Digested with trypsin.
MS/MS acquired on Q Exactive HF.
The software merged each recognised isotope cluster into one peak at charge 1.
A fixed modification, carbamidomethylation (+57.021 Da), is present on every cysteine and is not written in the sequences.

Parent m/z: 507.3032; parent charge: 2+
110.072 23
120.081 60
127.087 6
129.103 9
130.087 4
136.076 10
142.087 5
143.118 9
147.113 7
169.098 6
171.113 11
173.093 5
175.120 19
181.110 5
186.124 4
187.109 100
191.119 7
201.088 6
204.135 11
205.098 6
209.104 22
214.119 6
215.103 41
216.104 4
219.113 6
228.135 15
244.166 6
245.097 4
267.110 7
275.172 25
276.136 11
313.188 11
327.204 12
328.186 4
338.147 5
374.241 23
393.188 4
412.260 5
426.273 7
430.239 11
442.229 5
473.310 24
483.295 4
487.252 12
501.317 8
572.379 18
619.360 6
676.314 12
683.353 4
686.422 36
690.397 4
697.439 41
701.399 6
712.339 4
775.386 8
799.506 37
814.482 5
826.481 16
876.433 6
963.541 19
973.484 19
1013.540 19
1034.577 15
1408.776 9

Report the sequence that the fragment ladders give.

At charge 2+, a precursor m/z of 507.3032 gives a neutral mass of 1012.592 Da.

y-ion ladder, read starting at the C-terminus, from H2O plus a proton (19.018):
y1 147.113: +128.095 = K
y2 204.135: +57.022 = G
y3 275.172: +71.037 = A
y4 374.241: +99.069 = V
y5 473.310: +99.069 = V
y6 572.379: +99.069 = V
y7 686.422: +114.043 = N
y8 799.506: +113.084 = L/I
From the last y ion up to MH+: 214.09 = possibly D + V (order not shown)

b ions: N-terminus first, starting mass one proton (1.007):
b2 215.103: +214.096 = possibly D + V (order not shown)
b3 328.186: +113.083 = L/I
b4 442.229: +114.043 = N

So far the sequence reads [gap 214.096]LNVVVAGK, with masses in place of the unread parts. I and L are not distinguished.

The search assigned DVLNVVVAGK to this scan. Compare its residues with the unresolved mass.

Gap 214.096 -> DV (214.095)
Calculated mass 1012.592 Da; observed 1012.592 Da.

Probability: 99%
Labelled peaks:
ion	m/z
y1-H2O	129.103
y1-NH3	130.087
y1	147.113
y2-H2O	186.124
a2	187.109
y2	204.135
b2	215.103
int. VAG	228.135
y3	275.172
int. NVV	313.188
int. VLN	327.204
b3	328.186
y4	374.241
int. NVVV	412.260
int. VLNV	426.273
b4	442.229
y5	473.310
y6	572.379
y7	686.422
y8	799.506